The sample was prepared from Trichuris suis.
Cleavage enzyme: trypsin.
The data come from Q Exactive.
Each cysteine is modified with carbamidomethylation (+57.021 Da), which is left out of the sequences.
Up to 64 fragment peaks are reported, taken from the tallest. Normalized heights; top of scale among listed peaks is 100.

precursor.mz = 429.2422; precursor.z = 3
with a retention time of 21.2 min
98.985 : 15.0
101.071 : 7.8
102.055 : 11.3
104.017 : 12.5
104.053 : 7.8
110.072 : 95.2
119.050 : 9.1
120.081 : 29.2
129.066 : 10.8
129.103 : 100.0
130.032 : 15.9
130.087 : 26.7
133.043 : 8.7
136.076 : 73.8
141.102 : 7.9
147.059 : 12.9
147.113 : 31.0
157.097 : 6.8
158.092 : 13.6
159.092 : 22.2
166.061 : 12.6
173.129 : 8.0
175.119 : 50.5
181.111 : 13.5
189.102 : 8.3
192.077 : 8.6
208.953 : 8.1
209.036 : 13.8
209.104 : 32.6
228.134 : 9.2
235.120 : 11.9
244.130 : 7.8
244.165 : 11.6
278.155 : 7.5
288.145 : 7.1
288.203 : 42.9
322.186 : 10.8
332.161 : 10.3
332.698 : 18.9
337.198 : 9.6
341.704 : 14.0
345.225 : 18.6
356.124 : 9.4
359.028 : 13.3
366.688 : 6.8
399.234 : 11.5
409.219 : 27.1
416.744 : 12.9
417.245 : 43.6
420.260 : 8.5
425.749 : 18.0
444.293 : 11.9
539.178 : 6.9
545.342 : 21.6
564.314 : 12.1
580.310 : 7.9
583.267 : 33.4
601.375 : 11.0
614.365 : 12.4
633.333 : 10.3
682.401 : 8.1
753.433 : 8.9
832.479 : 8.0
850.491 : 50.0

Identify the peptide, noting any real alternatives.
AGVAHPAHTVLGR
Certainty: very strong

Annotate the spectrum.
y1 +R 175.119 | y3 +LG 345.225 | y4 +V 444.293 | y5 +T 545.342 | y6 +H 682.401 | y6++ 341.704 | y7 +A 753.433 | y8 +P 850.491 | y8++ 425.749 | b2 +AG 129.066 | b3 +V 228.134 | y1-NH3 158.092 | y6-H2O++ 332.698 | y8-H2O 832.479 | y8-H2O++ 416.744 | a2 101.071 | int(AHTV) 409.219 | imm. H 110.072

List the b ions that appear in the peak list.
b2 and b3.

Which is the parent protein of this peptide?
Vinculin (M514_08978, A0A085NKM3), residues 540 to 552; number of other genes with the same peptide: 1.

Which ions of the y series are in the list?
y1, y3, y4, y5, y6, y7 and y8.